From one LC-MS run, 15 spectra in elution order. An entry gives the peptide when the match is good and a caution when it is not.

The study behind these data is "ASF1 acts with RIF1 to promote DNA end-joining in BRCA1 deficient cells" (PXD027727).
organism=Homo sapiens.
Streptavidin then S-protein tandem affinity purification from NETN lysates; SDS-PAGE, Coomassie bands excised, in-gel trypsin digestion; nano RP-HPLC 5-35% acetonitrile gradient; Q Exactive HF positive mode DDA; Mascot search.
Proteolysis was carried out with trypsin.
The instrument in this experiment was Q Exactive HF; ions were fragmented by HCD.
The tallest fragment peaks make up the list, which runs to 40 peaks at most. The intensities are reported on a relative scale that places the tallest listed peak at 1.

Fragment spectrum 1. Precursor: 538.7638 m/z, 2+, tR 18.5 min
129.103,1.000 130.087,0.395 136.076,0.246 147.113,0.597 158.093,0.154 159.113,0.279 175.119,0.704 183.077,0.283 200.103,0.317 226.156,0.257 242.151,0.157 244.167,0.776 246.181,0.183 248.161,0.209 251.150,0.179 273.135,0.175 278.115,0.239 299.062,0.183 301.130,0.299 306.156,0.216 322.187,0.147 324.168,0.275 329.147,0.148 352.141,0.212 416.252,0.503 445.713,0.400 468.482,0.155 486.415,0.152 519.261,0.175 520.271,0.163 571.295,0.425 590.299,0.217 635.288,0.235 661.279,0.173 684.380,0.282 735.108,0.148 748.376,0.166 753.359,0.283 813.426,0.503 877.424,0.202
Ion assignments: y1 = 147.113 | y2 = 248.161 | y4 = 416.252 | y5 = 590.299 | y6 = 753.359 | y7(2+) = 445.713 | b3 = 324.168 | b5 = 661.279 | y1-18 = 129.103 | y1-17 = 130.087 | b3-18 = 306.156 | a2 = 159.113 | Imm-Y = 136.076
First choice: SVHYC[+71.0371]PATK
Confidence in the match: 0.90

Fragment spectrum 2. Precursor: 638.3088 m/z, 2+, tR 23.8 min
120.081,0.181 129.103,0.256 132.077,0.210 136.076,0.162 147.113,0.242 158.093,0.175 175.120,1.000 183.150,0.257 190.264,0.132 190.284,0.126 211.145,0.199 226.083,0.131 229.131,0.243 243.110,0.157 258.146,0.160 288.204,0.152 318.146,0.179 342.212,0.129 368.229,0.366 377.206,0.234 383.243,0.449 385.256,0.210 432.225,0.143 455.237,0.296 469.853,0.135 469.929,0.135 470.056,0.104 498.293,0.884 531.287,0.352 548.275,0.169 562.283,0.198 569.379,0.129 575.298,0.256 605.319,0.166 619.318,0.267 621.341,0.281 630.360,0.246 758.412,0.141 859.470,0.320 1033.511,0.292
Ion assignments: y1 = 175.120 | y3 = 432.225 | y4 = 531.287 | y5 = 630.360 | y6 = 758.412 | y7 = 859.470 | y8 = 1033.511 | b2 = 243.110 | y1-17 = 158.093 | b2-17 = 226.083
First choice: NQC[+71.0371]TQVVQER
Confidence in the match: 0.90

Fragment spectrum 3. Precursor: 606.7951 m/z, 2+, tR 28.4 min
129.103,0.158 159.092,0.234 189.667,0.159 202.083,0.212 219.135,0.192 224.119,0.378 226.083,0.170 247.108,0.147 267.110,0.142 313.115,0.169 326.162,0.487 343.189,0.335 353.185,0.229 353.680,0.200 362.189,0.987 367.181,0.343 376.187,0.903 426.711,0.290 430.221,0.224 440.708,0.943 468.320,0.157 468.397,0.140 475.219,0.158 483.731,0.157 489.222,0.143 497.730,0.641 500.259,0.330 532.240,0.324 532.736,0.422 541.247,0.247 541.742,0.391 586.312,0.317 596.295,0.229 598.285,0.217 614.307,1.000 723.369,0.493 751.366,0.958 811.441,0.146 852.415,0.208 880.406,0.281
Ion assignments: y2 = 219.135 | b2 = 343.189 | b3 = 430.221 | b5 = 614.307 | b6 = 751.366 | b6(2+) = 376.187 | b7 = 880.406 | b7(2+) = 440.708 | b8(2+) = 497.730 | b9(2+) = 541.247 | b2-17 = 326.162 | b5-18 = 596.295 | b6-18(2+) = 367.181 | b8-17(2+) = 489.222 | b9-18(2+) = 532.240 | b9-17(2+) = 532.736 | a5 = 586.312 | a6 = 723.369 | a7 = 852.415 | precursor-17(2+) = 598.285 | internal-NS = 202.083 | internal-HE = 267.110 | Imm-W = 159.092
First choice: WRSPSHENSI
Confidence in the match: 0.99
Elemental formula: C52H77N17O17; Theoretical neutral mass: 1211.5683 Da; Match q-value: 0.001

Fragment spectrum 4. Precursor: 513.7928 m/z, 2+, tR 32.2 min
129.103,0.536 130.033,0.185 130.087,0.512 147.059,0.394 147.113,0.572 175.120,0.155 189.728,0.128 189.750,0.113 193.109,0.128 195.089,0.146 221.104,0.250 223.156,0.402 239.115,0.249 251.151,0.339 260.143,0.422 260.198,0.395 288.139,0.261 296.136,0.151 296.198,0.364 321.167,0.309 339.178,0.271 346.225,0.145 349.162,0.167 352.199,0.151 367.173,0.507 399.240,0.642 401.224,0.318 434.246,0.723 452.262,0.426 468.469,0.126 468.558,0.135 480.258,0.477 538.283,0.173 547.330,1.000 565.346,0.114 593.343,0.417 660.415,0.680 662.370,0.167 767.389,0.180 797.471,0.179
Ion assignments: y1 = 147.113 | y2 = 260.198 | y3 = 434.246 | y4 = 547.330 | y5 = 660.415 | y6 = 797.471 | y6(2+) = 399.240 | b4 = 367.173 | b5 = 480.258 | b6 = 593.343 | b7 = 767.389 | y1-18 = 129.103 | y1-17 = 130.087 | b4-18 = 349.162 | a4 = 339.178 | a5 = 452.262 | a6 = 565.346 | internal-TH-18 = 221.104 | internal-HI-28 = 223.156 | internal-TH = 239.115 | internal-HI = 251.151 | internal-LC[+71.0371]-28 = 260.143 | internal-LC[+71.0371] = 288.139 | internal-GTH = 296.136 | internal-THI = 352.199 | internal-ILC[+71.0371] = 401.224 | internal-HILC[+71.0371] = 538.283
First choice: AGTHILC[+71.0371]IK
Confidence in the match: 0.90

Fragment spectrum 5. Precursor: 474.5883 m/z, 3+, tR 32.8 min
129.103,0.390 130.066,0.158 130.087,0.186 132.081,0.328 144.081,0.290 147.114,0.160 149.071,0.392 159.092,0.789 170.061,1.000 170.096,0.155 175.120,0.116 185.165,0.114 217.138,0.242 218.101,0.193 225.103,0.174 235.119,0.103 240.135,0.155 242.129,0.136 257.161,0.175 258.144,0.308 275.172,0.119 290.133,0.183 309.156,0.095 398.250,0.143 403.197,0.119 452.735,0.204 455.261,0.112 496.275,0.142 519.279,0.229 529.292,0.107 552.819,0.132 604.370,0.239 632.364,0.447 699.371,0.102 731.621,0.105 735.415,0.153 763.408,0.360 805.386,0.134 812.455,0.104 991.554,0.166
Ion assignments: y1 = 147.114 | y2 = 275.172 | y9 = 991.554 | y9(2+) = 496.275 | y10(2+) = 552.819 | y1-18 = 129.103 | y1-17 = 130.087 | y2-18 = 257.161 | y2-17 = 258.144 | y4-18 = 455.261 | a2 = 290.133 | internal-LAGR = 398.250 | Imm-W = 159.092
First choice: WMLAGRPHPTQK
Confidence in the match: 0.90
Elemental formula: C64H100N20O15S; Theoretical neutral mass: 1420.7398 Da; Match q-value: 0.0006

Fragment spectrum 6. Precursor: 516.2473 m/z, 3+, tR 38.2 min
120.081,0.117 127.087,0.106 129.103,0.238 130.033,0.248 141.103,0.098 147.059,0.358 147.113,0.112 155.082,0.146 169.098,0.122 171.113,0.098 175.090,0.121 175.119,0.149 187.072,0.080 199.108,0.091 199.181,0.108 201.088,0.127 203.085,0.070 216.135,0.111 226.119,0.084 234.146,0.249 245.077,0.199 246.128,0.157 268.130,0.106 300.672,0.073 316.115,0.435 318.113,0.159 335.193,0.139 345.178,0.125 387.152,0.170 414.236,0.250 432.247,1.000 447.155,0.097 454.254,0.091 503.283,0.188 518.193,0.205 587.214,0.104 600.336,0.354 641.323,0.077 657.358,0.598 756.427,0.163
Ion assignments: y1 = 147.113 | y2 = 234.146 | y3 = 335.193 | y4 = 432.247 | y5 = 503.283 | y6 = 600.336 | y6(2+) = 300.672 | y7 = 657.358 | y8 = 756.427 | b2 = 203.085 | b3 = 318.113 | b4 = 447.155 | b5 = 518.193 | y1-18 = 129.103 | y2-18 = 216.135 | y4-18 = 414.236 | a2 = 175.090 | internal-GP-28 = 127.087 | internal-PA-28 = 141.103 | internal-GP = 155.082 | internal-PA = 169.098 | internal-AV = 171.113 | internal-AD = 187.072 | internal-PT = 199.108 | internal-EA = 201.088 | internal-GPA = 226.119 | internal-DE = 245.077 | internal-ADE = 316.115 | internal-ADEA = 387.152
First choice: MADEAVC[+71.0371]VGPAPTSK
Confidence in the match: 0.90

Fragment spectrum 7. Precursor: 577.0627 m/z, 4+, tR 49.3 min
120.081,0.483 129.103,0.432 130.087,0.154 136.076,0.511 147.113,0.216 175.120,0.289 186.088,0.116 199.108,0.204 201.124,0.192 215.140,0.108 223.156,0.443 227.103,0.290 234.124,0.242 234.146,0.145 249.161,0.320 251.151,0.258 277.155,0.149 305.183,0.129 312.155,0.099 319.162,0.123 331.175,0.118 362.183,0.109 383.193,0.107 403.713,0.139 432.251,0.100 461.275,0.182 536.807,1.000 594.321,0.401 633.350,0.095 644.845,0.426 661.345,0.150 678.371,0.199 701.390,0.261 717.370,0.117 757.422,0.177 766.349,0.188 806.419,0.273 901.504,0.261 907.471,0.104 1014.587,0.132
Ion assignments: y1 = 175.120 | y9(2+) = 536.807 | y10(2+) = 594.321 | y11(2+) = 644.845 | y12(2+) = 701.390 | b6 = 678.371 | b6-17 = 661.345 | b6-17(2+) = 331.175
First choice: KIHNANPELTDGQIQAMLRR
Confidence in the match: 0.90
Elemental formula: C97H165N33O30S; Theoretical neutral mass: 2304.2121 Da; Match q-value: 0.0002

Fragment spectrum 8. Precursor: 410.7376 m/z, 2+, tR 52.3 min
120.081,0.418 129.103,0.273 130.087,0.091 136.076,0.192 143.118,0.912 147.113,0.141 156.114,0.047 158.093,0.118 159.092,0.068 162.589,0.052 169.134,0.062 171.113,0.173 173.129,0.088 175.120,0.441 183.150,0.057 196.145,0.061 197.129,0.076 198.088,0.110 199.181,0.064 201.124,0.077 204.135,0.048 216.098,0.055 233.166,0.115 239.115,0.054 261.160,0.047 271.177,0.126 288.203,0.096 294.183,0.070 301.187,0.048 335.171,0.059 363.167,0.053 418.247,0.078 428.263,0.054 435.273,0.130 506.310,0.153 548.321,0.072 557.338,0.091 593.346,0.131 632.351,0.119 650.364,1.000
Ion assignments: y1 = 175.120 | y2 = 288.203 | y3 = 435.273 | y4 = 506.310 | y5 = 593.346 | y6 = 650.364 | b2 = 171.113 | y1-17 = 158.093 | y2-17 = 271.177 | y3-17 = 418.247 | y6-18 = 632.351 | a2 = 143.118 | internal-GSA-18 = 198.088 | internal-GSA = 216.098 | internal-FL-28 = 233.166 | internal-FL = 261.160 | internal-GSAF = 363.167 | Imm-F = 120.081
First choice: GLGSAFLR
Confidence in the match: 0.99
Elemental formula: C37H61N11O10; Theoretical neutral mass: 819.4603 Da; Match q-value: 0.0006

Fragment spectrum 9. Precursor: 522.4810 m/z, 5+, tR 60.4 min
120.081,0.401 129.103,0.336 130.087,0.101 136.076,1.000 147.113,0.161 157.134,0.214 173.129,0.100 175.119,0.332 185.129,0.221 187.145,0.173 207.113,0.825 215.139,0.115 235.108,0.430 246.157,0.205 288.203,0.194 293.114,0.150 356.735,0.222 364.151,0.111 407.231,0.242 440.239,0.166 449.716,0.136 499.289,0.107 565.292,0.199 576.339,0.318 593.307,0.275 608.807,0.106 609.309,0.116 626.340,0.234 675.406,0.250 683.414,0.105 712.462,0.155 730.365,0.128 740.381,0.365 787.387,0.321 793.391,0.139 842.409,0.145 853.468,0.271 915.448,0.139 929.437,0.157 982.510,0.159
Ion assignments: y1 = 175.119 | y2 = 246.157 | y5 = 593.307 | y6 = 730.365 | y7 = 787.387 | y8 = 915.448 | y10(2+) = 565.292 | b2 = 185.129 | b7 = 683.414 | y8-17(2+) = 449.716 | a2 = 157.134 | Imm-F = 120.081
First choice: IAAGEKIPLSQEEITLQGHAFEAR
Confidence in the match: 0.90
Elemental formula: C115H186N32O37; Theoretical neutral mass: 2607.3657 Da; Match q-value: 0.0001
Probably co-isolated: AYIAYELNSVQHR (3+, m/z 521.93): b2 = 235.108 | y3 = 440.239 | y5 = 626.340 | y6 = 740.381 | y7 = 853.468 | y8 = 982.510

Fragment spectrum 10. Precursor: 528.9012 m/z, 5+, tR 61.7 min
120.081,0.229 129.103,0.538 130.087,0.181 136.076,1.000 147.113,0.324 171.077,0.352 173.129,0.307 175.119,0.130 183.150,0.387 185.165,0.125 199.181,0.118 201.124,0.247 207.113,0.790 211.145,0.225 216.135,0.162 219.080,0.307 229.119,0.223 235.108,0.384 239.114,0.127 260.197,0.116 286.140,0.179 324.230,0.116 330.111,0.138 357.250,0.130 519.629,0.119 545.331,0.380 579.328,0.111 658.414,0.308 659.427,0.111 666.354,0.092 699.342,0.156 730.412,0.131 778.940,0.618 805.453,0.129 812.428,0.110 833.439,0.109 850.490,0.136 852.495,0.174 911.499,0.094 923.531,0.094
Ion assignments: y1 = 147.113 | y2 = 260.197 | y3 = 357.250 | y13(2+) = 730.412 | y14(2+) = 778.940 | y14(3+) = 519.629 | y1-18 = 129.103 | y1-17 = 130.087 | b3-18 = 330.111 | a2 = 219.080 | internal-PIL = 324.230 | Imm-F = 120.081
First choice: DMTVPILVSKPPVFTGKDKTEPIK
Confidence in the match: 0.60
Also possible: other (0.40)

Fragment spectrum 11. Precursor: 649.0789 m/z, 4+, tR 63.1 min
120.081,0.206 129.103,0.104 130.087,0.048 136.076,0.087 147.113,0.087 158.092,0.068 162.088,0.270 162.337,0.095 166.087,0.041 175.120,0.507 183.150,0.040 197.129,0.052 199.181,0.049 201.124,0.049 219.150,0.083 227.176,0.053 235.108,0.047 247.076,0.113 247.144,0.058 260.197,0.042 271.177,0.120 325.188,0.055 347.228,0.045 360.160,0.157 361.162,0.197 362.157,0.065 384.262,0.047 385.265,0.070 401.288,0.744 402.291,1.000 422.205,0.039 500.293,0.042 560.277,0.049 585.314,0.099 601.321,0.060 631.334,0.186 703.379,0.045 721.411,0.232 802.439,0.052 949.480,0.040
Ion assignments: y1 = 147.113 | y3 = 347.228 | y7 = 721.411 | y1-18 = 129.103 | y1-17 = 130.087 | a2 = 235.108 | Imm-F = 120.081
First choice: FDGSENRPFSPSPLNNISSTVTVK
Confidence in the match: 0.60
Also possible: other (0.40)

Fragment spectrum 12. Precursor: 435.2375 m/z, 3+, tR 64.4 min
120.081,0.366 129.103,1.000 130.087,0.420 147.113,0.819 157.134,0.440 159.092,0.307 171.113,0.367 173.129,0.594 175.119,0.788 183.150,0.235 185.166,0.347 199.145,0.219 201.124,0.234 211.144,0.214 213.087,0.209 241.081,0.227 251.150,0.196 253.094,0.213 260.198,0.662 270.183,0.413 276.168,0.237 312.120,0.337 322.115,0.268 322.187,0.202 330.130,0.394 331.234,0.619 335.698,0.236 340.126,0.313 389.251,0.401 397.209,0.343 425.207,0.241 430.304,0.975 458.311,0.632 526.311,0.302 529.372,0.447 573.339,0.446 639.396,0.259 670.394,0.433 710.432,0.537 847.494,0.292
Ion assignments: y1 = 147.113 | y2 = 260.198 | y3 = 331.234 | y4 = 430.304 | y5 = 529.372 | b3 = 330.130 | y1-18 = 129.103 | y1-17 = 130.087 | b2-18 = 241.081 | b3-18 = 312.120 | b4-18 = 425.207 | internal-VVA = 270.183
First choice: EEAISNMVVALK
Confidence in the match: 0.99
Elemental formula: C56H98N14O19S; Theoretical neutral mass: 1302.6853 Da; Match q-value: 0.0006

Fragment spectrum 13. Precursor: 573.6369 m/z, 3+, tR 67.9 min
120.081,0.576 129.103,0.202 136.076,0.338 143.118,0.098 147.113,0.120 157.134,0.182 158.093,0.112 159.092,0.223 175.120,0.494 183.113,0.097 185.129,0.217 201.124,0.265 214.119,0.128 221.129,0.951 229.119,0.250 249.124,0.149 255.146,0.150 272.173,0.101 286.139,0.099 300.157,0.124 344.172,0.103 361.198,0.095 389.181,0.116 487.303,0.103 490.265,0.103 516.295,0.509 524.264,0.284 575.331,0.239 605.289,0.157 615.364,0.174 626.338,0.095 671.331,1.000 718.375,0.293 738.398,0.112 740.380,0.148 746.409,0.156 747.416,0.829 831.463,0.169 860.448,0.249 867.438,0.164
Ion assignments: y1 = 175.120 | y4 = 487.303 | y6 = 747.416 | b2 = 229.119 | b3 = 300.157 | y1-17 = 158.093 | a2 = 201.124 | internal-DAV = 286.139 | internal-PYQ = 389.181 | Imm-Y = 136.076 | Imm-W = 159.092
First choice: IDAVAWNTTPYQLAR
Confidence in the match: 0.90
Elemental formula: C78H119N21O23; Theoretical neutral mass: 1717.8788 Da; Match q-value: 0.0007

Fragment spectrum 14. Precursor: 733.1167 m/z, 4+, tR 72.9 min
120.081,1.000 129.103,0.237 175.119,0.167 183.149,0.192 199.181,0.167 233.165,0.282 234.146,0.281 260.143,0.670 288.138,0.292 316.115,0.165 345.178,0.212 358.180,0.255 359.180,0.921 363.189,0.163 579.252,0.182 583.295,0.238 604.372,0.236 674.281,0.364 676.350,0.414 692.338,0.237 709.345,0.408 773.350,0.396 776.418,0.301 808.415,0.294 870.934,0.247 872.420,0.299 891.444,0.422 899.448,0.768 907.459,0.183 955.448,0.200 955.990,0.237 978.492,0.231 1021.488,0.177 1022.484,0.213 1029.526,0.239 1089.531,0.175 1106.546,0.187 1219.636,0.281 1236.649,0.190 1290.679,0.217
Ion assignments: y2 = 234.146 | y3 = 363.189 | y5 = 604.372 | y7 = 776.418 | y8 = 907.459 | y9 = 978.492 | y10 = 1106.546 | y11 = 1219.636 | y12 = 1290.679 | y16(2+) = 870.934 | y17(2+) = 899.448 | y18(2+) = 955.990 | y19(2+) = 1029.526 | b2 = 288.138 | b3 = 359.180 | b6 = 674.281 | b7 = 773.350 | b8 = 872.420 | y1-18 = 129.103 | y3-18 = 345.178 | y10-17 = 1089.531 | a2 = 260.143 | internal-AED = 316.115 | Imm-F = 120.081
First choice: C[+71.0371]LAAEDVVFIGPDTHAIQAMGDKIESK
Confidence in the match: 0.90

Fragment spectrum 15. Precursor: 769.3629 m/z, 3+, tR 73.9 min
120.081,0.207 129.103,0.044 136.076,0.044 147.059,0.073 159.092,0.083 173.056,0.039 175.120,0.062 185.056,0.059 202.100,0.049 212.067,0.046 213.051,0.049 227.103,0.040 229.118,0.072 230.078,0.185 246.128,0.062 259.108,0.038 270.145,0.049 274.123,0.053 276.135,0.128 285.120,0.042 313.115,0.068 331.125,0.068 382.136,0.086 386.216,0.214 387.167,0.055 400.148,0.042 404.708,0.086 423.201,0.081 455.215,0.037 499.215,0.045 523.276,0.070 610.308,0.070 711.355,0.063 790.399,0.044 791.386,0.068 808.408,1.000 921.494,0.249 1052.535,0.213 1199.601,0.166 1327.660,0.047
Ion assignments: y1 = 175.120 | y3 = 386.216 | y4 = 523.276 | y5 = 610.308 | y6 = 711.355 | y7 = 808.408 | y7(2+) = 404.708 | y8 = 921.494 | y9 = 1052.535 | y10 = 1199.601 | y11 = 1327.660 | b2 = 230.078 | b3 = 331.125 | y7-18 = 790.399 | y7-17 = 791.386 | b2-18 = 212.067 | b2-17 = 213.051 | b3-18 = 313.115 | internal-VE = 229.118 | internal-C[+71.0371]V-28 = 246.128 | internal-C[+71.0371]V = 274.123 | internal-FQ = 276.135 | internal-FQF = 423.201 | Imm-F = 120.081
First choice: DNTC[+71.0371]VVEFQFMLPTSHPNR
Confidence in the match: 0.90